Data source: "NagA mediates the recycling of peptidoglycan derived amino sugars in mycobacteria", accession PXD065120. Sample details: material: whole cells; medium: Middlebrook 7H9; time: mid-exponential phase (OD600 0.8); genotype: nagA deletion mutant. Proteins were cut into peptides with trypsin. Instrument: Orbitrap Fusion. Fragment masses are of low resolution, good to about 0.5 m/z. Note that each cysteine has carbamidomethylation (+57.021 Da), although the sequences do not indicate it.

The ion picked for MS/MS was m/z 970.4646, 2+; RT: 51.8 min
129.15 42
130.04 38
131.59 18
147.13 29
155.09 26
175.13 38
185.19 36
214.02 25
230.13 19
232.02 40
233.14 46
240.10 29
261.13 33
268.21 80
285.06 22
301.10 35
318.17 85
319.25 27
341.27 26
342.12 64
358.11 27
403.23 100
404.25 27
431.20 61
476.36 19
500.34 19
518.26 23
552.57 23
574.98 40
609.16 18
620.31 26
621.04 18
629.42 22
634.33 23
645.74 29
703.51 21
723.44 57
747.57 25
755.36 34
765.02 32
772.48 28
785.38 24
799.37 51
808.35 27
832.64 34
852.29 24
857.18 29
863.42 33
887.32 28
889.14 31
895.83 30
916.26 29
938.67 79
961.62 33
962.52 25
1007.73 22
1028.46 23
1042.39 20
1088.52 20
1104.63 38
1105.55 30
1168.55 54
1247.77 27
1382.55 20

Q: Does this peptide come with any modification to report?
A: Reportable modification: yes; oxidation on M17.

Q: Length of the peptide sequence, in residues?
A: It contains 18 residues.

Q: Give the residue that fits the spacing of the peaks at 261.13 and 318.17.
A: The difference is 57.04, which corresponds to glycine (G), residue mass 57.02.

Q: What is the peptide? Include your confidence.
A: YPGLPEDPAHAVAAEQM[Oxidation]K, probability 99%

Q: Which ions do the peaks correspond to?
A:
a4: 403.23
b3: 318.17
b4: 431.20
y11: 1168.55
a2: 233.14
y1-H2O: 129.15
b11^2+: 574.98
y14^2+: 755.36
b2: 261.13
y8: 863.42
prec-H2O^2+: 961.62
y17^2+: 889.14
y1: 147.13
b7: 772.48
a6: 629.42
a5: 500.34

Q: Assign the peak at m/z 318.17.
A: The ion at m/z 318.17 is b3, corresponding to the first 3 residues (YPG), charge 1+.

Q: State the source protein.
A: Cys/Met metabolism pyridoxal-phosphate-dependent enzyme (MSMEI_2334, I7FZX1), residues 275 to 292.